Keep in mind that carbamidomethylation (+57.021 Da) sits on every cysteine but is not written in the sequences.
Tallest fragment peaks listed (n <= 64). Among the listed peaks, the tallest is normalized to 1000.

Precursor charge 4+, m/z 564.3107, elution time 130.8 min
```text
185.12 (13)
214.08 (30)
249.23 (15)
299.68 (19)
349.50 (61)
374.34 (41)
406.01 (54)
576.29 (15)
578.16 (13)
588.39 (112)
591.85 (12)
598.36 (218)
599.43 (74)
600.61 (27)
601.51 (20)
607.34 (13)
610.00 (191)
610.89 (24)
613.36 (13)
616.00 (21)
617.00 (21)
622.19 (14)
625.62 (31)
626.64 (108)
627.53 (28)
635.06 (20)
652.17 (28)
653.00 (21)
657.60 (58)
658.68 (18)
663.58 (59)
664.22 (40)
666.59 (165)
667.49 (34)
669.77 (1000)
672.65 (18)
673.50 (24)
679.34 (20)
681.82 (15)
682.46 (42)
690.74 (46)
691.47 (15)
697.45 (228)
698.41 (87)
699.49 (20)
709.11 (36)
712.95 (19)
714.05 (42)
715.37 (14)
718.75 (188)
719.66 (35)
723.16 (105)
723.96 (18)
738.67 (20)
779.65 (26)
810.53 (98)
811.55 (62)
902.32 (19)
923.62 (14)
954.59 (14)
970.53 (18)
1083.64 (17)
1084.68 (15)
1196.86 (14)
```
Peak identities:
374.34  y4
406.01  y8(2+)
588.39  y16(3+) or b5-H2O
598.36  y6
599.43  y6+i
610.00  b10(2+)
617.00  y12-H2O(2+)
666.59  b11(2+)
669.77  y18(3+)
690.74  y13(2+)
697.45  y7
698.41  y7+i
714.05  b12-H2O(2+)
718.75  y19(3+)
723.16  b12(2+)
779.65  b13(2+)
810.53  y8
811.55  y8+i
ID: TM[+15.9949]EDILREVDLLLVSHGLGK (99%)
Formula: C98H168N26O32S; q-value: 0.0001; From protein: Pyruvate kinase (B9G79_08650, A0A1Z3N867); Position in protein: 425-444; Order taken from the database: E3-R7, E8-D10, S15-H16, G17-K20

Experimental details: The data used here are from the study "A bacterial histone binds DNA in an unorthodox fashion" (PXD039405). Recorded for this sample: organism: Bdellovibrio bacteriovorus; material: cells; extract: sucrose gradient top fraction (soluble cytosolic proteins); method: LTQ Orbitrap Velos, CID, 120 min stepped gradient. Digested with trypsin. Fragmentation | CID. Fragment masses are of low resolution, good to about 0.5 m/z.